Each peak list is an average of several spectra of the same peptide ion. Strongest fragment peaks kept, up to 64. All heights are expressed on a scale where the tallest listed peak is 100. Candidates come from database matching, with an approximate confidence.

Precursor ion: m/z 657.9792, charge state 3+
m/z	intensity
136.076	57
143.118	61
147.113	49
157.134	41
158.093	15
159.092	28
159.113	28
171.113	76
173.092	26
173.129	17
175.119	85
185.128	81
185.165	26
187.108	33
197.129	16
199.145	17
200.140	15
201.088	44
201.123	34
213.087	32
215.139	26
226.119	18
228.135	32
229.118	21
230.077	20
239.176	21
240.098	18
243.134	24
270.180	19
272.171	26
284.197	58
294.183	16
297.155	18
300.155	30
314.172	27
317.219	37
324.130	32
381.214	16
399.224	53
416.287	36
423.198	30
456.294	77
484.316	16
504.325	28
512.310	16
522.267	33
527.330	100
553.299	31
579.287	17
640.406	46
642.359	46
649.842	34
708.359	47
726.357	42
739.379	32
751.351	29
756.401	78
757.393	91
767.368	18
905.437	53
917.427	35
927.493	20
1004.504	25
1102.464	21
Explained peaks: 527.330 is y5, 757.393 is y7, 175.119 is y1, 456.294 is y4, 642.359 is y6, 726.357 is b7, 522.267 is b5, 739.379 is y7-H2O, 324.130 is b3, 423.198 is b4, 1102.464 is b11, 927.493 is y9, 230.077 is internal GDG, 579.287 is b6, 158.093 is y1-NH3
Matches:
1) EGHVVGFM[Oxidation]GDGIN[Deamidated]DAPALR - 0.99
Mods: oxidation on M8 and deamidation on N13
Formula: C84H130N24O29S
Matched intensity: 29%
From protein: Magnesium-transporting ATPase, P-type 1 (mgtA, P0ABB8)
Location: 632-650
Organism: Escherichia coli
Stretches of unproven order: E1-H3, M8-D10, P16-L18

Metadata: Sample from Escherichia coli. Fragmentation used: HCD.